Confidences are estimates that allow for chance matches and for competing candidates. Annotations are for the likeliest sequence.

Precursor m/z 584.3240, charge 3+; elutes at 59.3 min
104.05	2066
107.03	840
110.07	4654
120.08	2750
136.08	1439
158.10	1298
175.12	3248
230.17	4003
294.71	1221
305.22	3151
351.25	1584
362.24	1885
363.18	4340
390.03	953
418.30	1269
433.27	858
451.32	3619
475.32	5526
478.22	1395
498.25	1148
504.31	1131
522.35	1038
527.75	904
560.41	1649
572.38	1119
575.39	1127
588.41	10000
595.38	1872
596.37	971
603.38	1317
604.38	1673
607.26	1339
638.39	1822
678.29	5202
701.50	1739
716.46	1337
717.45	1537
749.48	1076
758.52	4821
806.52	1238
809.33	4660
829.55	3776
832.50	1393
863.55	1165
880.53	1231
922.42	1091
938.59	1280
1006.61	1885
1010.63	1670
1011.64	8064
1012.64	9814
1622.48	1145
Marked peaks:
mz,ion
104.05,imm(M)
158.10,y1-NH3
175.12,y1
305.22,tag ion
363.18,y3
418.30,b1
475.32,b2
478.22,y4
560.41,a3
588.41,b3
607.26,y5
678.29,y6
701.50,b4
758.52,b5
809.33,y7
829.55,b6
922.42,y8
Possible identities: {"[TMTpro]-LGLLGALMAEDGMR": "very high"}
Calculated mass: 1749.9442 Da
Cleavages seen: 12 of 13
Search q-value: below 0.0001
Species: Mus musculus
Measured neutral mass: 1749.950 Da
Stretches of unproven order: G12-M13

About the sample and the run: Organism of origin: Mus musculus. Recorded for this sample: material: medial prefrontal cortex. The digesting enzyme was trypsin. Spectra were acquired on Orbitrap Fusion Lumos.